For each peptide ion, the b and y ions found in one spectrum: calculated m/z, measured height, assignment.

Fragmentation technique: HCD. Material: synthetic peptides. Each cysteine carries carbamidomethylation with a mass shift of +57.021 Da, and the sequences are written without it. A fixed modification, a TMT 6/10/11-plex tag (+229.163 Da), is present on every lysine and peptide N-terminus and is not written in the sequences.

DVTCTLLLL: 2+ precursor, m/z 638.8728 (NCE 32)
"132.102","30" y1
"245.186","350" y2
"345.197","20" b1
"358.270","20" y3
"444.266","60" b2
"545.313","100" b3
"705.344","130" b4
"806.392","809" b5
"919.476","999" b6
"1032.560","480" b7
"1145.644","10" b8

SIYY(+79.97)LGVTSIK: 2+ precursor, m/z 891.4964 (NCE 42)
"317.202","999" b1
"376.276","929" y1
"430.286","739" b2
"489.360","270" y2
"576.392","310" y3
"593.350","659" b3
"677.440","300" y4
"776.508","90" y5
"833.529","260" y6
"836.379","370" b4
"946.613","110" y7
"949.463","130" b5
"1006.485","200" b6
"1105.553","70" b7

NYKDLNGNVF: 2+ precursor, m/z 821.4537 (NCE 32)
"344.213","40" b1
"507.276","20" b2
"546.826","50" b5(2+)
"603.848","140" b6(2+)
"632.359","120" b7(2+)
"689.380","999" b8(2+)
"738.914","390" b9(2+)
"864.534","10" b3
"979.561","70" b4
"1092.645","20" b5
"1135.631","20" y8
"1206.688","30" b6
"1263.710","20" b7
"1298.694","30" y9
"1377.753","30" b8

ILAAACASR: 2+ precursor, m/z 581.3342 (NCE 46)
"175.119","999" y1
"262.151","100" y2
"333.188","140" y3
"343.254","629" b1
"456.338","470" b2
"493.219","70" y4
"527.375","709" b3
"564.256","80" y5
"598.413","739" b4
"635.293","150" y6
"669.450","350" b5
"706.330","190" y7
"819.414","270" y8
"829.480","50" b6

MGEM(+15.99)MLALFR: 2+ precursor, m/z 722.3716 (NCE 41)
"175.119","999" y1
"322.187","160" y2
"361.211","290" b1
"418.232","270" b2
"435.271","90" y3
"506.309","160" y4
"547.275","410" b3
"619.393","100" y5
"694.310","190" b4
"750.433","200" y6
"825.351","190" b5
"938.435","70" b6
"1009.472","60" b7
"1122.556","10" b8

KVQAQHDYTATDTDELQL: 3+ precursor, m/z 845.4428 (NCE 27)
"132.102","49" y1
"260.160","536" y2
"373.245","122" y3
"507.329","73" b5(2+)
"575.858","146" b6(2+)
"587.428","24" b1
"633.372","414" b7(2+)
"714.904","341" b8(2+)
"765.427","366" b9(2+)
"800.946","439" b10(2+)
"851.470","171" b11(2+)
"908.983","439" b12(2+)
"959.507","122" b13(2+)
"1013.651","49" b5
"1017.021","487" b14(2+)
"1081.542","999" b15(2+)
"1138.084","487" b16(2+)
"1265.737","24" b7

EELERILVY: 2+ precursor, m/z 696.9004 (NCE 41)
"182.081","151" y1
"281.150","132" y2
"359.213","283" b1
"443.745","999" b5(2+)
"488.255","792" b2
"500.287","189" b6(2+)
"556.829","339" b7(2+)
"601.339","923" b3
"606.363","94" b8(2+)
"663.419","302" y5
"730.382","716" b4
"792.461","94" y6
"886.483","57" b5
"905.545","283" y7
"999.567","38" b6
"1034.588","283" y8
"1112.651","38" b7

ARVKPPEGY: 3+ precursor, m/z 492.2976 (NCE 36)
"182.081","321" y1
"229.158","125" b2(2+)
"239.103","196" y2
"301.207","54" b1
"457.321","392" b4(2+)
"465.198","250" y4
"505.847","18" b5(2+)
"554.374","18" b6(2+)
"556.377","107" b3
"562.251","999" y5
"587.843","36" y8(2+)
"618.895","161" b7(2+)
"647.406","89" b8(2+)
"919.509","54" y6
"1018.577","18" y7

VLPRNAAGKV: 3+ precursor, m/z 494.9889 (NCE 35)
"118.086","40" y1
"302.205","40" y4(2+)
"329.239","420" b1
"337.724","20" y5(2+)
"348.242","649" b4(2+)
"405.263","230" b5(2+)
"440.782","90" b6(2+)
"442.323","999" b2
"472.796","20" y7(2+)
"475.344","120" y2
"476.301","70" b7(2+)
"504.811","40" b8(2+)
"521.322","250" y8(2+)
"532.366","879" y3
"539.375","10" b3
"577.864","370" y9(2+)
"603.403","519" y4
"674.440","210" y5
"788.483","200" y6
"1008.615","20" b8

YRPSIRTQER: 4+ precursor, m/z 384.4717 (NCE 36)
"175.119","749" y1
"275.171","370" b2(2+)
"304.162","240" y2
"323.697","20" b3(2+)
"329.517","80" y8(3+)
"334.873","60" b6(3+)
"345.188","90" y5(2+)
"367.213","330" b4(2+)
"368.556","30" b7(3+)
"393.234","310" b1
"401.730","170" y6(2+)
"423.755","110" b5(2+)
"432.220","170" y3
"445.246","629" y7(2+)
"454.256","210" b9(3+)
"493.773","999" y8(2+)
"533.268","300" y4
"552.330","90" b7(2+)

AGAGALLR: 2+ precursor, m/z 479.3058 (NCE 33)
"175.119","829" y1
"301.207","140" b1
"358.229","40" b2
"429.266","80" b3
"486.287","140" b4
"529.346","100" y5
"557.324","739" b5
"600.383","60" y6
"657.404","220" y7
"670.409","999" b6
"783.493","280" b7

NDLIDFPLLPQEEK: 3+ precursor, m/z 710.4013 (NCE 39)
"344.213","30" b1
"376.276","300" y1
"430.240","220" y5(2+)
"459.240","210" b2
"486.782","20" y6(2+)
"505.318","220" y2
"572.324","290" b3
"634.361","400" y3
"685.408","140" b4
"762.419","120" y4
"800.435","999" b5
"859.472","769" y5
"947.504","599" b6
"972.556","30" y6
"1044.556","60" b7
"1085.640","10" y7
"1157.640","130" b8
"1270.724","20" b9